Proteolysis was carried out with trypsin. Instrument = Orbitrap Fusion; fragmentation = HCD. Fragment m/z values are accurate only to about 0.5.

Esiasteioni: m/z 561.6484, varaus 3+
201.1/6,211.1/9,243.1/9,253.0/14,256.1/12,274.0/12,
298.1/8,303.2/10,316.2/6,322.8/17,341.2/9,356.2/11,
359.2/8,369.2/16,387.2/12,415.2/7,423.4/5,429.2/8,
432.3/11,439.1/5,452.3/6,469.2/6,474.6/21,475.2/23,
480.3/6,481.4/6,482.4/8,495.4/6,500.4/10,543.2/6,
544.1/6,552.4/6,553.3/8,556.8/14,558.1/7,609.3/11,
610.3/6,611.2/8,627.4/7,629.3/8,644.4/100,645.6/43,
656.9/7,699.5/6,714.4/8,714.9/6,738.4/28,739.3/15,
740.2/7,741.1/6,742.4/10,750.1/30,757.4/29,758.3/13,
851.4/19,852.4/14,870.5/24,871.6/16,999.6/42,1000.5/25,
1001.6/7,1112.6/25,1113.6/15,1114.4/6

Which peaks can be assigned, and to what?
{"b3": 256.1, "y2": 303.2, "y5++": 322.8, "y3-NH3": 415.2, "y3": 432.3, "y8++ or y13+++": 500.4, "b6-H2O": 553.3, "y9++": 556.8, "y5-NH3": 627.4, "y5": 644.4, "y11++": 656.9, "y12++": 714.4, "y13++": 750.1, "y6": 757.4, "y6 M+1": 758.3, "y7": 870.5, "y7 M+1": 871.6, "y8": 999.6, "y8 M+1": 1000.5, "y9": 1112.6, "y9 M+1": 1113.6}

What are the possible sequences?
ALADSIIELIPDEKR
Estimated confidence: 0.99

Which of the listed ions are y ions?
y2, y3, y5, y6, y7, y8, y9, y11, y12 and y13.